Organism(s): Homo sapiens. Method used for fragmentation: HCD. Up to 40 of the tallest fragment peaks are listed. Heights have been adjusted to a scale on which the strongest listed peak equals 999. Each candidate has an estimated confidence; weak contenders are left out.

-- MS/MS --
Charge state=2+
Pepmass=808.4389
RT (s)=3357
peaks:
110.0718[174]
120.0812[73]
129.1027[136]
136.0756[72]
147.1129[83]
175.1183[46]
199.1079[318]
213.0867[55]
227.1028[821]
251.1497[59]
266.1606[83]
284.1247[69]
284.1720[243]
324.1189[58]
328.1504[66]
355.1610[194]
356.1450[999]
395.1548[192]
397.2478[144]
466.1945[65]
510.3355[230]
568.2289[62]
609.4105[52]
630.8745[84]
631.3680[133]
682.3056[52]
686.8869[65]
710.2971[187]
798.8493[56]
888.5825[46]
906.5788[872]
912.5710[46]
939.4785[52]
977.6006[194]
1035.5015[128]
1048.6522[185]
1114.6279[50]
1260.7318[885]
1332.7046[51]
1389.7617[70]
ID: PEEPDAAPSLVLIHK [confident]
Formula: C73H118N18O23 | Theoretical neutral mass: 1614.8617 Da | Error: +0.9 ppm | Intensity explained: 83% | Measured neutral mass: 1614.863 Da
Fragment ions: 110.0718 is imm. H, 129.1027 is y1-H2O+, 147.1129 is y1+, 199.1079 is a2+, 213.0867 is int(PD), 227.1028 is b2+, 251.1497 is int(IH), 266.1606 is y2-H2O+, 284.1247 is int(PDA), 284.1720 is y2+, 328.1504 is a3+, 355.1610 is int(PDAA), 356.1450 is b3+, 397.2478 is int(PSLV), 510.3355 is y4+, 568.2289 is b5+, 609.4105 is y5+, 630.8745 is y12++, 682.3056 is a7+, 710.2971 is b7+, 906.5788 is y8+, 1048.6522 is y10+, 1260.7318 is y12+, 1332.7046 is b13+, 1389.7617 is y13+